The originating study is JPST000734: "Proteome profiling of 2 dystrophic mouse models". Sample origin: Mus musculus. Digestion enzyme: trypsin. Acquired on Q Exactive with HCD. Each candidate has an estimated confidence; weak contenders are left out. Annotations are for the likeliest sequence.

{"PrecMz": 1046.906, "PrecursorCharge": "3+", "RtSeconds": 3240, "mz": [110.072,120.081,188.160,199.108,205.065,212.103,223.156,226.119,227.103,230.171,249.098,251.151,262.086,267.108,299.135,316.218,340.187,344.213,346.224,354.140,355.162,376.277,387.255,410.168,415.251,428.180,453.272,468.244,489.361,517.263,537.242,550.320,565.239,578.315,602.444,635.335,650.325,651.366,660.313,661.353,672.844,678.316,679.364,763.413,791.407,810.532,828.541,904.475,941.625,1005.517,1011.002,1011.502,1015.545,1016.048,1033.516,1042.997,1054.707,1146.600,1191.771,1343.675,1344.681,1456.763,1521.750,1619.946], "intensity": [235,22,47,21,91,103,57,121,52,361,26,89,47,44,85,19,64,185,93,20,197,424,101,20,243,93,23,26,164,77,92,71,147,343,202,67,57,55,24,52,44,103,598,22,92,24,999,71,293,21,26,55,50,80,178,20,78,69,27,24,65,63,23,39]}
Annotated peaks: y1 376.277, y2 489.361, y3 602.444, y5 828.541, y6 941.625, y7 1054.707, y8 1191.771, b1 344.213, b2 415.251, b3 578.315, b4 679.364, b6 904.475, b7 1033.516, b8 1146.600, b17 2+ 1042.997, y5-H2O 810.532, b4-H2O 661.353, b11-CH4SO 1343.675, b12-CH4SO 1456.763, a1 316.218, a2 387.255, a3 550.320, a4 651.366, a7 1005.517, TP internal 199.108, M[Oxidation]G internal 205.065, PN internal 212.103, HL-CO internal 223.156, PQ internal 226.119, PE internal 227.103, EH-H2O internal 249.098, HL internal 251.151, M[Oxidation]GG internal 262.086, EH internal 267.108, PNS internal 299.135, LPE internal 340.187, SEH internal 354.140, PQE internal 355.162, PNSE internal 428.180, LLPE internal 453.272, PQEI internal 468.244, PNSEH internal 565.239, immonium H 110.072, intact tag 230.171
Peptide call: [TMT6plex]-NAYTPQEIM[Oxidation]GGIPNSEHLLPELLK[TMT6plex] (confidence 99%)
Modified residues: a TMT 6/10/11-plex tag on the N-terminus, oxidation on M9 and a TMT 6/10/11-plex tag on K24
Elemental formula: C135[13C]8H230N32[15N]2O42S
Cleavages seen: 14 of 23
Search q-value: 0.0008
From protein: N-acetylgalactosamine-6-sulfatase (Galns, Q571E4)
Position in protein: 103-126
Protein's organism: Mus musculus
Observed mass: 3137.696 Da
Order not shown by the fragments: P5-Q6, M9-E16, P20-E21